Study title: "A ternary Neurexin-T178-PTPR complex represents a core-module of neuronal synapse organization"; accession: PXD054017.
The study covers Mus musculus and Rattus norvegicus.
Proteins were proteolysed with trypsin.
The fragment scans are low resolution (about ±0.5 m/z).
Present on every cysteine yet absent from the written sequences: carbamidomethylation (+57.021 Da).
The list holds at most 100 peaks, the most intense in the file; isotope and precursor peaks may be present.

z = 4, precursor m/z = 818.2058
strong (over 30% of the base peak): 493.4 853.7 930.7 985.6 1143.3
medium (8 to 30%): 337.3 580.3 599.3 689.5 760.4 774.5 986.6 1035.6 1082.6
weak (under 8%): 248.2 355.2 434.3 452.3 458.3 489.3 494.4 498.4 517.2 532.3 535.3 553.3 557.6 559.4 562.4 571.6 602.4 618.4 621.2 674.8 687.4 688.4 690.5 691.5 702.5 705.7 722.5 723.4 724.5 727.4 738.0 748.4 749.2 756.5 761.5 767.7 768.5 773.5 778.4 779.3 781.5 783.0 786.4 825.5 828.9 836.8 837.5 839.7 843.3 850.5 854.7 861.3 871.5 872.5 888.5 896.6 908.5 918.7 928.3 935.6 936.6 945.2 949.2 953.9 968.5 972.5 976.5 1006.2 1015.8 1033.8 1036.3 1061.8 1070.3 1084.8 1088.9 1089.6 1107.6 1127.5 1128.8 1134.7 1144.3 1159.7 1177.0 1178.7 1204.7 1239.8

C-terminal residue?
Lysine (K)

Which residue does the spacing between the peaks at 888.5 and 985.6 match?
Observed 97.1, residue mass 97.1, matched to proline (P).

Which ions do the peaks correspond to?
mz,ion
602.4,y6
689.5,y7
760.4,y8
888.5,y9
985.6,y10
493.4,y10++
1107.6,b10
1204.7,b11
853.7,b16++
930.7,b18++
1035.6,b20++
1143.3,b22++
337.3,b3-H2O
1089.6,b10-H2O
690.5,y7 iso1
761.5,y8 iso1
986.6,y10 iso1

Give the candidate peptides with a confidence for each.
KLLPWEEGPGPPPPPLPGPLSQPQASALATVK
Match probability: 99%
Other possibilities: none

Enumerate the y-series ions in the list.
y6, y7, y8, y9 and y10.

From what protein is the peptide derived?
SH3 and multiple ankyrin repeat domains protein 1 (Shank1, D3YZU1, Mus musculus), residues 1842 to 1873; it is shared, with other genes numbering 1.

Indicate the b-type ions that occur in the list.
b10, b11, b16, b18, b20 and b22.